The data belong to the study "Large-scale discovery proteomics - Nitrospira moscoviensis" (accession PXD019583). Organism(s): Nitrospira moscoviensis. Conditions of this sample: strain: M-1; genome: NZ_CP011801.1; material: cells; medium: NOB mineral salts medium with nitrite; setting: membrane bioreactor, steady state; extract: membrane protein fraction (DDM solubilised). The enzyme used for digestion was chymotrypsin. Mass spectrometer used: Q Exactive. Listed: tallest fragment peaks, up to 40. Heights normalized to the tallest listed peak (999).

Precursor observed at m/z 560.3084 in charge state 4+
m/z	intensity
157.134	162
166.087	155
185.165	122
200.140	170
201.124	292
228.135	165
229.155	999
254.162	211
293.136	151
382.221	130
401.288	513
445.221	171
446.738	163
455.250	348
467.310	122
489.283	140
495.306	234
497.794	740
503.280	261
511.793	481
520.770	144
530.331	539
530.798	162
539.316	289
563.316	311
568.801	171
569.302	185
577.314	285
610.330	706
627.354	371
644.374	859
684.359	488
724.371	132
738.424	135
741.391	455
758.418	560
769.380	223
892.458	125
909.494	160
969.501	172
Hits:
1. RPQIDKGNIMVDLNNERLL, probability 0.99
Modified residues: none | Monoisotopic mass: 2237.1950 Da | Backbone bonds with an ion: 13 of 18 | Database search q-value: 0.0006 | Neutral mass: 2237.204 Da | Stretches of unproven order: R1-P2, G7-N8, V11-D12, R17-L19
Labelled peaks: 401.29 y3, 530.33 y4, 644.37 y5, 758.42 y6, 254.16 b2, 382.22 b3, 495.31 b4, 610.33 b5, 738.42 b6, 909.49 b8, 455.25 b8++, 511.79 b9++, 577.31 b10++, 684.36 b12++, 627.35 y5-NH3, 741.39 y6-NH3, 969.50 y8-NH3, 892.46 b8-NH3, 446.74 b8-NH3++, 503.28 b9-NH3++, 568.80 b10-NH3++, 467.31 a4, 200.14 NI-CO internal, 228.14 NI internal, 569.30 b10-NH3++ 13C